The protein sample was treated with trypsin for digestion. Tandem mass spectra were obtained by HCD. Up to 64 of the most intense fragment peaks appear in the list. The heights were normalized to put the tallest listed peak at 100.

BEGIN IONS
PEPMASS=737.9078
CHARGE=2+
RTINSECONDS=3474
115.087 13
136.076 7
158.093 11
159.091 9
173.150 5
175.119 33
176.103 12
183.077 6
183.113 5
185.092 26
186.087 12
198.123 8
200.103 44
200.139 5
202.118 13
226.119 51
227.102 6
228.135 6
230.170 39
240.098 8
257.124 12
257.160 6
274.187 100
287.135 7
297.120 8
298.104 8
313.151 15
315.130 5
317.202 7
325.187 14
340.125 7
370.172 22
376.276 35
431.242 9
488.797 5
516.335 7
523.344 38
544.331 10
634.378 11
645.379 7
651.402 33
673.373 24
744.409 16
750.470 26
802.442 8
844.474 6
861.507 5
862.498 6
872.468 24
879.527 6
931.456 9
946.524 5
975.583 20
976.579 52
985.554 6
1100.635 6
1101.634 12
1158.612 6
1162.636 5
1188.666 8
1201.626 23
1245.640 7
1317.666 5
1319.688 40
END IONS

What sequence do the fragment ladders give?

The precursor is at m/z 737.9078, its charge is 2+, and its neutral mass is 1473.801 Da.

Starting from water plus a proton (19.018), the y series reads from the C-terminus:
y1 175.119: +156.101 = R
y2 274.187: +99.068 = V
y ion 802.442: +528.255 = unidentified residues
y ion 1158.612: +356.170 = unidentified residues
From the end of the y ladder to the whole peptide (MH+): 316.20 = S with the terminal +229.16

Series: b; read from: N-terminus; start: a proton (1.007):
b1 317.202: +316.195 = S with the terminal +229.16
b2 431.242: +114.040 = N
b3 544.331: +113.089 = L/I
b4 673.373: +129.042 = E
b5 744.409: +71.036 = A
b6 872.468: +128.059 = Q
b7 985.554: +113.086 = L/I
b9 1201.626: +216.072 = possibly D + T, or E + S
Step from the final b ion to the whole peptide (MH+ - H2O): 255.17 = possibly R + V

That gives (+229.16)-SNLEAQL[216.072 Da]VR; these steps do not settle the rest. Mass does not tell L from I, so L stands for either.

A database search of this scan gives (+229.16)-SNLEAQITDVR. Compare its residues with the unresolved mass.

216.072 Da is TD, whose residues add up to 216.075.
Peptide mass: 1473.799 Da (calculated).

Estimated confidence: secure
Explained peaks: 175.12 is y1 | 274.19 is y2 | 802.44 is y7 | 1158.61 is y10 | 317.20 is b1 | 431.24 is b2 | 544.33 is b3 | 673.37 is b4 | 744.41 is b5 | 872.47 is b6 | 985.55 is b7 | 1201.63 is b9 | 158.09 is y1-17 | 257.16 is y2-17 | 516.34 is a3 | 645.38 is a4 | 844.47 is a6 | 230.17 is cleaved tag